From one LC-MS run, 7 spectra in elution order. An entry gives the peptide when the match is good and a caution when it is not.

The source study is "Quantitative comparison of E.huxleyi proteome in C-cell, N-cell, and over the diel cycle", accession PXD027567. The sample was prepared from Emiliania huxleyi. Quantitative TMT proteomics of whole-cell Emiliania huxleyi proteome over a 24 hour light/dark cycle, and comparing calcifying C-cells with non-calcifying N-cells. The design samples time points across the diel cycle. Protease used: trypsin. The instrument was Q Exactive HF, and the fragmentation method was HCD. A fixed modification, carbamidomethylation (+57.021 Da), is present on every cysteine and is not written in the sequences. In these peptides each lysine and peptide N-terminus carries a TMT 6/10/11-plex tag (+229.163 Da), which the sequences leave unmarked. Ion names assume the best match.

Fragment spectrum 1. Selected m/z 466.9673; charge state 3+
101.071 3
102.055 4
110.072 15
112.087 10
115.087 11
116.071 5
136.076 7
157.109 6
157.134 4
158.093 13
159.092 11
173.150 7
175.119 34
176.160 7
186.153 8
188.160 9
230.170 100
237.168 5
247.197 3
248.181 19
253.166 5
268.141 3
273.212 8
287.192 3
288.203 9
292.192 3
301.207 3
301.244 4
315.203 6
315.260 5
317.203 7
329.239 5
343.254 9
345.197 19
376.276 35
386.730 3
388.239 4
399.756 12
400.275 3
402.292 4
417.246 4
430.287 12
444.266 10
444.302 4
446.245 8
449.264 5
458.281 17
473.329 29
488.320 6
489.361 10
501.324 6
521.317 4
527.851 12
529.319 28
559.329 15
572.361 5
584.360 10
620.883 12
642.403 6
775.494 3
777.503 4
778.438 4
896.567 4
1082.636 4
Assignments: 376.276 = y1; 473.329 = y2; 237.168 = y2²⁺; 527.851 = y7²⁺; 345.197 = b1; 458.281 = b2; 529.319 = b3; 642.403 = b4; 399.756 = b5²⁺; 584.360 = y3-NH3; 317.203 = a1; 430.287 = a2; 501.324 = a3; 101.071 = immonium Q; 112.087 = immonium R-NH3; 230.170 = tag ion
Rank 1: DLALRQPK (prob. 0.95)

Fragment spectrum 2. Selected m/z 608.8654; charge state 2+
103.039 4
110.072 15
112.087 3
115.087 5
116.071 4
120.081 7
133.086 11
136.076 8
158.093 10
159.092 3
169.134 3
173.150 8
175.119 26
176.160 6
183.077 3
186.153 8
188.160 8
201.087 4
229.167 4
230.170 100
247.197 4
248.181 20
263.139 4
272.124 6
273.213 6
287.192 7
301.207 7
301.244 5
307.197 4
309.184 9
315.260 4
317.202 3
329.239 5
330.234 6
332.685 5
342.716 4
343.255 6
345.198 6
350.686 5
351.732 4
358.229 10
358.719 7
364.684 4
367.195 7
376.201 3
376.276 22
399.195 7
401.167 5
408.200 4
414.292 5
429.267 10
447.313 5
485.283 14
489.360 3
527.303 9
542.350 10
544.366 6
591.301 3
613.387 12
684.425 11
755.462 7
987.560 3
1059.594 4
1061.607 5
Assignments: 175.119 = y1; 287.192 = b1; 358.229 = b2; 429.267 = b3; 542.350 = b4; 613.387 = b5; 684.425 = b6; 755.462 = b7; 158.093 = y1-NH3; 330.234 = a2; 112.087 = immonium R-NH3; 230.170 = tag ion
Rank 1: GAALAAALSSR (prob. 0.90)

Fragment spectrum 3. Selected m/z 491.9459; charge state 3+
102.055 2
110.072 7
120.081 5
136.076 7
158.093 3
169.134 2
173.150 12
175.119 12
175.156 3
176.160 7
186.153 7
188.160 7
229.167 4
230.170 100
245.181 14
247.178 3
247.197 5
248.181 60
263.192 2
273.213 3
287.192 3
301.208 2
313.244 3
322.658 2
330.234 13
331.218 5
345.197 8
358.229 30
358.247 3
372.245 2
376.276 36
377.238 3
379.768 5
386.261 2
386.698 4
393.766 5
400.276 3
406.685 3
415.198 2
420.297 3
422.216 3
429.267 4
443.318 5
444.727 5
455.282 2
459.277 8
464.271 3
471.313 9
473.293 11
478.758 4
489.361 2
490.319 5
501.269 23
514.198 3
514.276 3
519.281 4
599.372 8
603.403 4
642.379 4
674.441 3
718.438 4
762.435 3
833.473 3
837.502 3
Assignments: nothing assigned
Rank 1: unassigned

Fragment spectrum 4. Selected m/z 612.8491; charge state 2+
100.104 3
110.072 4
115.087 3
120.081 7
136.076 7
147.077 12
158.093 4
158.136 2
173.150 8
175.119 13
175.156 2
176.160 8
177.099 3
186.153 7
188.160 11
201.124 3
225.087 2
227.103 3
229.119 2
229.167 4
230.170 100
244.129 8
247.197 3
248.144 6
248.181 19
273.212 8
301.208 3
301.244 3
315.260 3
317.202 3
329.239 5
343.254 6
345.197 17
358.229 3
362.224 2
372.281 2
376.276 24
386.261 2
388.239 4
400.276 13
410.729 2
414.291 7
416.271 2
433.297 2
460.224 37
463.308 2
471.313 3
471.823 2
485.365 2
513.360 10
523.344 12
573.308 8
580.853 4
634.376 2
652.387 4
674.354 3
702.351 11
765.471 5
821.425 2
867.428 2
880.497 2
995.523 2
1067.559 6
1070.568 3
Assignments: nothing assigned
Rank 1: unidentified

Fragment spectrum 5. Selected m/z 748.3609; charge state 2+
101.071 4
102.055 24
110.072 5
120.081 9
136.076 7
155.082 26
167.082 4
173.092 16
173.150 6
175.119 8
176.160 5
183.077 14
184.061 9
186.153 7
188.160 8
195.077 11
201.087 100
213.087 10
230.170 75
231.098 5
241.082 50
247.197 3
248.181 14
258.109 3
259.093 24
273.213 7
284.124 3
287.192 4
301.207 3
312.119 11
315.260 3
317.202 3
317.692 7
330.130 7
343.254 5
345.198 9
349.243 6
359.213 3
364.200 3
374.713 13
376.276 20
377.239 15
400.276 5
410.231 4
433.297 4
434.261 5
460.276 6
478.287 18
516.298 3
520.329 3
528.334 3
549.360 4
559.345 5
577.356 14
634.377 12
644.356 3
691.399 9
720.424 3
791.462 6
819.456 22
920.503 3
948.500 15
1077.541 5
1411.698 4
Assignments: 377.239 = b1; 478.287 = b2; 577.356 = b3; 634.377 = b4; 691.399 = b5; 819.456 = b7; 948.500 = b8; 1077.541 = b9; 201.087 = y2-H2O; 330.130 = y3-H2O; 460.276 = b2-H2O; 559.345 = b3-H2O; 349.243 = a1; 549.360 = a3; 791.462 = a7; 920.503 = a8; 258.109 = GAE internal; 102.055 = immonium E; 120.081 = immonium F; 230.170 = tag ion
Rank 1: FTVGGGAEEAEEA (prob. 0.95)

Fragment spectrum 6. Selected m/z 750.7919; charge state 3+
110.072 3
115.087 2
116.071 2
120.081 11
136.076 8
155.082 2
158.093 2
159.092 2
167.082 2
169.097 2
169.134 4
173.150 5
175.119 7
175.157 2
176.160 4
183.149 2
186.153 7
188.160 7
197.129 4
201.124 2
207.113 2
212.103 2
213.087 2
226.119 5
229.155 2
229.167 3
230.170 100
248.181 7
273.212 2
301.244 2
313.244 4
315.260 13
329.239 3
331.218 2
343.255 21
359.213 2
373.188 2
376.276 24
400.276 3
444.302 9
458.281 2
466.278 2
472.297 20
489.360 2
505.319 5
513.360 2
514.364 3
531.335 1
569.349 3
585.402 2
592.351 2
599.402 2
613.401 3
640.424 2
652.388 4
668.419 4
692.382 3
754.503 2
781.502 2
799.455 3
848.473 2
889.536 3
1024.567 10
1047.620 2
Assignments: nothing assigned
Rank 1: not identified

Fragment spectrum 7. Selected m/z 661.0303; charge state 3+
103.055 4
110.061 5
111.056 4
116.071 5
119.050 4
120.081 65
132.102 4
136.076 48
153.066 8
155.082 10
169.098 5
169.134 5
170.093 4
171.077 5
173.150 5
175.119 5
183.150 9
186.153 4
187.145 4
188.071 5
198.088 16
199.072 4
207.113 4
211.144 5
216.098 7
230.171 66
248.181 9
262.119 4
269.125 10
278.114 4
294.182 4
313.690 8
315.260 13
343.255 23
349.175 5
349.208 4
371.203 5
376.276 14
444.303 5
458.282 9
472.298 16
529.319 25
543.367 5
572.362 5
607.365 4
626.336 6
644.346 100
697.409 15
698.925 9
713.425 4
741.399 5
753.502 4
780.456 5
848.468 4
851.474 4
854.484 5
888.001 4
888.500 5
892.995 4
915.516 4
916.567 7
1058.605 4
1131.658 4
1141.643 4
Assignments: nothing assigned
Rank 1: no confident match